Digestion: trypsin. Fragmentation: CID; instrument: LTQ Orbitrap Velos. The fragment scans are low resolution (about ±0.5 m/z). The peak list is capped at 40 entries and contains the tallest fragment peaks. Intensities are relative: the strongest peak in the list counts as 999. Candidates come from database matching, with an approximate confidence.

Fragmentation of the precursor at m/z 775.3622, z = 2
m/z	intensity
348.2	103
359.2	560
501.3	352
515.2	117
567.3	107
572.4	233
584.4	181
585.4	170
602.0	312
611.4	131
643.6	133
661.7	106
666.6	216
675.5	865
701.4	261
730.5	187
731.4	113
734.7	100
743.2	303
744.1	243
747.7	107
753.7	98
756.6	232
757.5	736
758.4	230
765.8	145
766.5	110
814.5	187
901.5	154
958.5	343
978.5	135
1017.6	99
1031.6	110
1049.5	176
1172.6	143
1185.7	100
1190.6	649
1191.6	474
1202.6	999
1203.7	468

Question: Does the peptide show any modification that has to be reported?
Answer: Yes (oxidation on M3).

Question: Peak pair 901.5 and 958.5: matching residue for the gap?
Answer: The distance between the peaks is 57.0, which fits the residue mass of glycine (G), 57.0.

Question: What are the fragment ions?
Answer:
501.3: y5+
572.4: y6+ +A
701.4: y7+ +E
814.5: y8+ +I
901.5: y9+ +S
958.5: y10+ +G
1202.6: y12+ +PF
602.0: y12++
675.5: y13++ +M(+15.99)
348.2: b3+ +AEM(+15.99)
978.5: b9+
1049.5: b10+ +A
1185.7: y12-NH3+
1031.6: b10-H2O+
766.5: p-H2O++
1203.7: y12+ 13C

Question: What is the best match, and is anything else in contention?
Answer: AEM(+15.99)PFGSIEAPAGEK
Conf.: very high

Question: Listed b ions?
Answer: b3, b9 and b10.

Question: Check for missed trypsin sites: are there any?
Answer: It has none.

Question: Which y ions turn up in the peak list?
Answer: y5, y6, y7, y8, y9, y10, y12 and y13.